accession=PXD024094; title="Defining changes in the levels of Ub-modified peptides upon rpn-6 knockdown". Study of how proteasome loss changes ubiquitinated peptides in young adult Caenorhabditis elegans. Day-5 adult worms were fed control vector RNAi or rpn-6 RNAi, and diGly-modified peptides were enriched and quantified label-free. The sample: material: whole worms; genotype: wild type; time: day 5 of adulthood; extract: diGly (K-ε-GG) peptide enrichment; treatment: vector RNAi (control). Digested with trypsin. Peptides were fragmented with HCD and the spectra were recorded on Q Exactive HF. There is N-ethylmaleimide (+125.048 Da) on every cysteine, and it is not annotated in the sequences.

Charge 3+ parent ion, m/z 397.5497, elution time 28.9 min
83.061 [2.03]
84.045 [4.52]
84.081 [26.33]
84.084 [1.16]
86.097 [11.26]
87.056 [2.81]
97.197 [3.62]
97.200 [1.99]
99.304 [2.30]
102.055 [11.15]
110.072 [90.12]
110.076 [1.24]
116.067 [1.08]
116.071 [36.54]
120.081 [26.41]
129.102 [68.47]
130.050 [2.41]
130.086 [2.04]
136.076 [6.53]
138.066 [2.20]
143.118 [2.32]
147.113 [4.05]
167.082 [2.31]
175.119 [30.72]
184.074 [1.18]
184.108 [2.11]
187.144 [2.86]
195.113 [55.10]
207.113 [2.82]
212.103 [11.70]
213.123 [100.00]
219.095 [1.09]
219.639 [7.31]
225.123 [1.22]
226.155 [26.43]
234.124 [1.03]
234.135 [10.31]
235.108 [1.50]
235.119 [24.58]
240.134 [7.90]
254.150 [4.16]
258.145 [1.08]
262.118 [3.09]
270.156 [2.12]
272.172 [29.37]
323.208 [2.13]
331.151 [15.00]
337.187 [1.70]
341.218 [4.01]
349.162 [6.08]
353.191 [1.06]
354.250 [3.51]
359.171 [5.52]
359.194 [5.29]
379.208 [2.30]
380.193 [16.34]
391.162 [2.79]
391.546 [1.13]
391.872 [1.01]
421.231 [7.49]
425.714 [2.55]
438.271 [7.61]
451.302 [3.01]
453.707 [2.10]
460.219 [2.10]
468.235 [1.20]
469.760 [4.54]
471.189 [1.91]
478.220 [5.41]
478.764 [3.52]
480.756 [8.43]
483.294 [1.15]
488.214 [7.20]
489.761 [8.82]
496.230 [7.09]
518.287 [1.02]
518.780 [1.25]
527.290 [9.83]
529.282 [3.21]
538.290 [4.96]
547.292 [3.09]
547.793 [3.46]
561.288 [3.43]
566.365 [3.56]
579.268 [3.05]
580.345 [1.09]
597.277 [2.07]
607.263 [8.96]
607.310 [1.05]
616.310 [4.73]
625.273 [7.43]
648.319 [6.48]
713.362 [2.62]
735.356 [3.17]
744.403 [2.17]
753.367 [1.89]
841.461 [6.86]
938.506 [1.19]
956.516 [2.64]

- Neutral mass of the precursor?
  It is 1189.627 Da, since (m/z − 1.00728) × 3 gives that value.

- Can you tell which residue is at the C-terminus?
  P, proline.

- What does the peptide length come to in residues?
  Its length is 10 residues.

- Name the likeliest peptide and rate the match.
  HPNFEKPKPP, probability 0.99

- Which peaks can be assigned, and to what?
  m/z 116.071: y1+
m/z 213.123: y2+
m/z 341.218: y3+
m/z 438.271: y4+
m/z 219.639: y4++
m/z 566.365: y5+
m/z 956.516: y8+
m/z 478.764: y8++
m/z 527.290: y9++
m/z 235.119: b2+
m/z 349.162: b3+
m/z 496.230: b4+
m/z 625.273: b5+
m/z 753.367: b6+
m/z 425.714: b7++
m/z 489.761: b8++
m/z 538.290: b9++
m/z 195.113: y2-H2O+
m/z 323.208: y3-H2O+
m/z 938.506: y8-H2O+
m/z 469.760: y8-H2O++
m/z 518.287: y9-H2O++
m/z 518.780: y9-NH3++
m/z 331.151: b3-H2O+
m/z 478.220: b4-H2O+
m/z 607.263: b5-H2O+
m/z 735.356: b6-H2O+
m/z 480.756: b8-H2O++
m/z 529.282: b9-H2O++
m/z 468.235: a4+
m/z 597.277: a5+
m/z 391.546: precursor-H2O+++
m/z 391.872: precursor-NH3+++
m/z 184.108: int(PN-CO)
m/z 212.103: int(PN)
m/z 226.155: int(KP)
m/z 234.124: int(NF-CO)
m/z 240.134: int(EK-H2O)
m/z 258.145: int(EK)
m/z 262.118: int(NF)
m/z 354.250: int(KPK)
m/z 359.171: int(PNF)
m/z 391.162: int(NFE)
m/z 451.302: int(KPKP)
m/z 483.294: int(EKPK)
m/z 488.214: int(PNFE)
m/z 616.310: int(PNFEK)
m/z 713.362: int(PNFEKP)
m/z 84.045: imm(E-H2O)
m/z 84.081: imm(K-NH3)
m/z 87.056: imm(N)
m/z 102.055: imm(E)
m/z 110.072: imm(H)
m/z 120.081: imm(F)